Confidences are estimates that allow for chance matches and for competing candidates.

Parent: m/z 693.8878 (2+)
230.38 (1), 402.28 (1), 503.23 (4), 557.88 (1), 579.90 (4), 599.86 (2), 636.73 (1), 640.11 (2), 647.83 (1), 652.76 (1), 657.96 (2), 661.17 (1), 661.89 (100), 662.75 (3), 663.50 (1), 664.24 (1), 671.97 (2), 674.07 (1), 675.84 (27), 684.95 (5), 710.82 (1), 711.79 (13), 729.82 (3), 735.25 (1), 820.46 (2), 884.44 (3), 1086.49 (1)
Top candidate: unidentified
Neutral mass: 1385.761 Da

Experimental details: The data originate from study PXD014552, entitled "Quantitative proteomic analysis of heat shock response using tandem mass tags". The sample was prepared from Saccharomyces cerevisiae. Conditions of this sample: run type: fraction series; method: TMT 2-plex, multinotch SPS-MS3, Orbitrap Fusion; fraction: super-fraction 8. Fragment masses are of low resolution, good to about 0.5 m/z.